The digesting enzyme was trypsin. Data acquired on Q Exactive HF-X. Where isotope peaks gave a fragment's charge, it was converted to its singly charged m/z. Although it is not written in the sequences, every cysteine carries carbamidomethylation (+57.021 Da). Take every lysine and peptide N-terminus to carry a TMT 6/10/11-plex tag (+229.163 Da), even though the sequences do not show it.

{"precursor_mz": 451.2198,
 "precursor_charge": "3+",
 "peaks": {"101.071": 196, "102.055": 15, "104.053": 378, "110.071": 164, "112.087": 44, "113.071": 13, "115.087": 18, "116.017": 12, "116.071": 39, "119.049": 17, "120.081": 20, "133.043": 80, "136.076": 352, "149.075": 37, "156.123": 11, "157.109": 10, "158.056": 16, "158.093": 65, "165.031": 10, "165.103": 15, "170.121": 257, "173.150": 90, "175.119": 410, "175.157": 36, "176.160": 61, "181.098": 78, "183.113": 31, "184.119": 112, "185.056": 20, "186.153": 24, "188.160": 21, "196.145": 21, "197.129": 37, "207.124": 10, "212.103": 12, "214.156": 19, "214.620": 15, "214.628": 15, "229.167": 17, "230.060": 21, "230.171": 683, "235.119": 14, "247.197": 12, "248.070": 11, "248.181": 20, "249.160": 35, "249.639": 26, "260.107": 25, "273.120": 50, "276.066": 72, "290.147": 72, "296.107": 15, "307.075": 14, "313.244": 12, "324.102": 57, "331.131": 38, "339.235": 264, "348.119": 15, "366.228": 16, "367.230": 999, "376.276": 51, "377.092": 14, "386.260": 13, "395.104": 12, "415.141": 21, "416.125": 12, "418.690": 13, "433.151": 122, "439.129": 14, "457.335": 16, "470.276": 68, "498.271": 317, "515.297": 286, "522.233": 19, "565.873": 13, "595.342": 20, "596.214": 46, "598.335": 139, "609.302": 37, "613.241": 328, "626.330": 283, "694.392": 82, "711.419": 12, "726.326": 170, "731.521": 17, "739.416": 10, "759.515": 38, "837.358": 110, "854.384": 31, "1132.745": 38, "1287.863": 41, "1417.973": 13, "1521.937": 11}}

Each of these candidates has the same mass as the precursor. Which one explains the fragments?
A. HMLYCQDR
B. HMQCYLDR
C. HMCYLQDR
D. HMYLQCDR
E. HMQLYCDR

Candidate E: HMQLYCDR. The number of matched b and y ions is 7 for A, 9 for B, 7 for C, 7 for D and 11 for E.

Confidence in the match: confident, 99%
Fragment annotation:
| m/z | ion |
|---|---|
| 101.071 | immonium Q |
| 104.053 | immonium M |
| 110.071 | immonium H |
| 112.087 | immonium R-NH3 |
| 133.043 | immonium C(cam) |
| 136.076 | immonium Y |
| 157.109 | y1-H2O |
| 158.093 | y1-NH3 |
| 175.119 | y1 |
| 184.119 | b1^2+ |
| 230.171 | intact tag |
| 248.070 | int CD-CO |
| 249.639 | b2^2+ |
| 260.107 | int MQ |
| 273.120 | y2-NH3 |
| 276.066 | int CD |
| 290.147 | y2 |
| 296.107 | int YC-CO |
| 324.102 | int YC |
| 339.235 | a1 |
| 367.230 | b1 |
| 418.690 | y6-H2O^2+ |
| 433.151 | y3-NH3 |
| 439.129 | int YCD |
| 470.276 | a2 |
| 498.271 | b2 |
| 596.214 | y4-NH3 |
| 598.335 | a3 |
| 609.302 | b3-NH3 |
| 613.241 | y4 |
| 626.330 | b3 |
| 711.419 | a4 |
| 726.326 | y5 |
| 739.416 | b4 |
| 837.358 | y6-NH3 |
| 854.384 | y6 |